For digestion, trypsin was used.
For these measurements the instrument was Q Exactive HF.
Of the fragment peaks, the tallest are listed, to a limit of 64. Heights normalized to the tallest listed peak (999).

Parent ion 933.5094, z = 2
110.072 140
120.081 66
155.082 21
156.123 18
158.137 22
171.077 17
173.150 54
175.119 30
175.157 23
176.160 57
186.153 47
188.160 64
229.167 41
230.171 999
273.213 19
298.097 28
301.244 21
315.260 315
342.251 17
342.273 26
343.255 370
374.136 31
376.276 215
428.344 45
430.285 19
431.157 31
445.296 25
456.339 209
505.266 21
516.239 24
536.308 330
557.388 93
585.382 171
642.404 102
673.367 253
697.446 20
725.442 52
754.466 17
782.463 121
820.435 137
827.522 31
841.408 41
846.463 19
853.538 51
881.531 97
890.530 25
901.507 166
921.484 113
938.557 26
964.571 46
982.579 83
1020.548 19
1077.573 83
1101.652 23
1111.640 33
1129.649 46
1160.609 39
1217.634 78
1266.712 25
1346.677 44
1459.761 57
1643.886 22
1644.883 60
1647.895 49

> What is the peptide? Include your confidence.
[TMT6plex]-ILEGM[Oxidation]GVTFHC[Carbamidomethyl]K[TMT6plex] - almost certain

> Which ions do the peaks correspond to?
110.072 (imm(H)), 120.081 (imm(F)), 230.171 (tag ion), 298.097 (internal-HC[Carbamidomethyl]), 315.260 (a1), 343.255 (b1), 376.276 (y1), 428.344 (a2), 456.339 (b2), 536.308 (y2), 557.388 (a3), 585.382 (b3), 642.404 (b4), 673.367 (y3), 725.442 (b5-CH4SO), 782.463 (b6-CH4SO), 820.435 (y4), 846.463 (b6), 881.531 (b7-CH4SO), 901.507 (parent-CH4SO²⁺), 921.484 (y5), 982.579 (b8-CH4SO), 1020.548 (y6), 1077.573 (y7), 1129.649 (b9-CH4SO), 1160.609 (y8-CH4SO), 1217.634 (y9-CH4SO), 1266.712 (b10-CH4SO), 1346.677 (y10-CH4SO), 1459.761 (y11-CH4SO)

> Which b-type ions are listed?
b1, b2, b3, b4 and b6.

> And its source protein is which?
Titin (Ttn, A2ASS6), residues 1304 to 1315.

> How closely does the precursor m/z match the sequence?
Taking 933.5045 as the calculated m/z, the error equals +5.2 ppm.

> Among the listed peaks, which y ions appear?
y1, y2, y3, y4, y5, y6 and y7.